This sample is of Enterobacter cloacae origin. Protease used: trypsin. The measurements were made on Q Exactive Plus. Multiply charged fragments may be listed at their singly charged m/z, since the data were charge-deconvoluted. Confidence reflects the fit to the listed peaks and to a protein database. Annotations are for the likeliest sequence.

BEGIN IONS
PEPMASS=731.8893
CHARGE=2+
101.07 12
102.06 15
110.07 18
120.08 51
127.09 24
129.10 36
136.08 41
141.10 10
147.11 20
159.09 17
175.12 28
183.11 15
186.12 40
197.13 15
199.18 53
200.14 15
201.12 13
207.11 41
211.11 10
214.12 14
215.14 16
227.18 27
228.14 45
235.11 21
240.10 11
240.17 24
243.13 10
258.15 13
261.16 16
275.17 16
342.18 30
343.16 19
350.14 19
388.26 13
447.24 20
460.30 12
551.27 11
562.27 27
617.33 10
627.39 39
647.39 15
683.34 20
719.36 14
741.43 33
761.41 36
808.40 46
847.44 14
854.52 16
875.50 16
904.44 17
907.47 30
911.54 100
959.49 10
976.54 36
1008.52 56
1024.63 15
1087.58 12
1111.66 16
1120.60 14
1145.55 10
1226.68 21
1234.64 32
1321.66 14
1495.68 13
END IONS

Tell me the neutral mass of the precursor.
It is 1461.764 Da, since (m/z − 1.00728) × 2 gives that value.

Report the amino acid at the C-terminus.
Lysine, symbol K.

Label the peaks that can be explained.
y1+ 147.11 | y2+ 261.16 | y3+ 447.24 | y4+ 562.27 | y6+ 808.40 | y7+ 907.47 | y8+ 1008.52 | b2+ 228.14 | b3+ 342.18 | y1-H2O+ 129.10 | b2-NH3+ 211.11 | a2+ 200.14 | immonium F 120.08 | immonium W 159.09

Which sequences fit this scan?
LNNLTVFVDWNK
Reliability: secure, 99%

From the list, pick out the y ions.
y1, y2, y3, y4, y6, y7 and y8.

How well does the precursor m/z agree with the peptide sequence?
Calculated m/z: 731.8881; error: +1.7 ppm.